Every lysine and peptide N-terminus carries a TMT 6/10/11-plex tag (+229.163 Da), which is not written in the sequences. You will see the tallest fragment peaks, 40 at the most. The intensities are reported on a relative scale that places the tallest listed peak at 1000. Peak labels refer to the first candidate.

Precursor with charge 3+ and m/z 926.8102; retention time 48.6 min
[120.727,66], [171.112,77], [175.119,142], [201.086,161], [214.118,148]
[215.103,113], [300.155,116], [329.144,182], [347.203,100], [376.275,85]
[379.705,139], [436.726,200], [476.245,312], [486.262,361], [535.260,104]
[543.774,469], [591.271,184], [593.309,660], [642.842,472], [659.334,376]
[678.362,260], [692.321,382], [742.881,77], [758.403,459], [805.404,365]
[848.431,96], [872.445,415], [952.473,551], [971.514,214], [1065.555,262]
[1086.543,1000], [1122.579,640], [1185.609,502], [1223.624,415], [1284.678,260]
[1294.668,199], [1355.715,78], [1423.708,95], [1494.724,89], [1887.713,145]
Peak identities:
171.112 → int(VA)
175.119 → y1
201.086 → int(AE)
214.118 → int(VN)
215.103 → int(VD)
300.155 → int(VAE)
329.144 → int(NVD)
347.203 → y3
476.245 → y4
591.271 → y5
659.334 → b3
692.321 → y6
758.403 → b4
805.404 → y7
872.445 → b5
952.473 → y8
971.514 → b6
1065.555 → y9
1086.543 → b7
1122.579 → y10
1185.609 → b8
1223.624 → y11
1284.678 → b9
1294.668 → y12
1355.715 → b10
1423.708 → y13
Best candidate: WNEVNVDVVAEATGLFLTDETAR
Posterior probability: 90%
PTMs: only the fixed ones
Chemical formula: C120[13C]4H193N30[15N]O41
Monoisotopic mass: 2777.4075 Da
Error: +0.5 ppm
Share of listed intensity explained: 71%
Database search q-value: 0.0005

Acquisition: The protease used was trypsin. Fragmentation type: HCD.